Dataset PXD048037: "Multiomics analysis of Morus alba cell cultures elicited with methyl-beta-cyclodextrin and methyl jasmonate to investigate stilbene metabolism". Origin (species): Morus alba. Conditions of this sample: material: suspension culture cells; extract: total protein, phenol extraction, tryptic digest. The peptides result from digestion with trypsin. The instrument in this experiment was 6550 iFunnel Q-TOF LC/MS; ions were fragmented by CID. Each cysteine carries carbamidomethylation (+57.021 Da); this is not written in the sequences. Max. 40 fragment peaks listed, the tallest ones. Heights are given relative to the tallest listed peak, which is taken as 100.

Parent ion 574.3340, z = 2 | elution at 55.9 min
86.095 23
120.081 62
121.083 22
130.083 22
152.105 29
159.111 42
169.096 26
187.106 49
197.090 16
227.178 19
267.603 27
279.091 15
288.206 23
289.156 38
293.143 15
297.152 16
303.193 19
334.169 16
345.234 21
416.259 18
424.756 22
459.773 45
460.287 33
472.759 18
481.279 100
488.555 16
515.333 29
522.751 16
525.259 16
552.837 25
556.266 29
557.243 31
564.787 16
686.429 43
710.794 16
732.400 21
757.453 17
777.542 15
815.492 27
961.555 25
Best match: SVFGAK[Carbamyl]VQIR
Probability correct: 0.90
PTMs: carbamylation on K6; Molecular formula: C51H86N16O14; Mass error: +2.2 ppm; Share of listed intensity explained: 48%; Backbone bonds with an ion: 7 of 9; Source protein: NmrA-like domain-containing protein (L484_018564, W9QRT5); Position in protein: 230-239; Order taken from the database: S1-V2, I9-R10
Fragment assignments: 288.206 = y2 +IR; 416.259 = y3 +Q; 515.333 = y4 +V; 686.429 = y5 +K[Carbamyl]; 757.453 = y6 +A; 961.555 = y8 +FG; 481.279 = y8++; 187.106 = b2 +SV; 334.169 = b3 +F; 732.400 = b7; 472.759 = y8-NH3++; 169.096 = b2-H2O; 159.111 = a2; 86.095 = imm. L/I; 120.081 = imm. F